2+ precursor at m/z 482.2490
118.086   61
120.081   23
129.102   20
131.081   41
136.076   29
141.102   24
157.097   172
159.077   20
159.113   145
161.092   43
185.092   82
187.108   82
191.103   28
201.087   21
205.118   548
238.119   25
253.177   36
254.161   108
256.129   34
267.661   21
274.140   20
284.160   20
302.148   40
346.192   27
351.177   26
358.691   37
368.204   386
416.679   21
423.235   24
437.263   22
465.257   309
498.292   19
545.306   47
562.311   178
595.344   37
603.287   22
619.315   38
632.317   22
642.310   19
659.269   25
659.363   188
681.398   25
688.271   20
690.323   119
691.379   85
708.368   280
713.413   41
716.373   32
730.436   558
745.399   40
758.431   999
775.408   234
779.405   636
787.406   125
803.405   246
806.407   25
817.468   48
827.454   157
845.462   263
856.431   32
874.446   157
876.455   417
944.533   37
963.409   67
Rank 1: SPAYRDLAA (99%)
Precursor mass error: +1.4 ppm
Source protein: Regulator of G-protein signaling 16 (RGS16, O15492)
Fragment ions: 161.092 y2, 545.306 y5, 708.368 y6, 779.405 y7, 876.455 y8, 185.092 b2, 256.129 b3, 690.323 b6, 803.405 b7, 874.446 b8, 238.119 b3-18, 856.431 b8-18, 157.097 a2, 775.408 a7, 603.287 internal PAYRD, 716.373 internal PAYRDL, 136.076 imm(Y)
Likely co-fragmented peptide: RPNPPPVSV (2+), giving 118.086 y1, 205.118 y2, 254.161 b2, 368.204 b3, 465.257 b4, 498.292 y5, 562.311 b5, 595.344 y6, 659.363 b6, 758.431 b7, 845.462 b8

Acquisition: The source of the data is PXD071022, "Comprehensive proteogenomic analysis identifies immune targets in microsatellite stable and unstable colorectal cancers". The sample was prepared from Homo sapiens. The sample: material: primary tumor tissue (large intestine); clinical group: mucinous adenocarcinoma; extract: HLA class I peptides (W6/32 immunoprecipitation). Sample preparation did not include digestion with a protease. What were the spectra measured on? Orbitrap Ascend.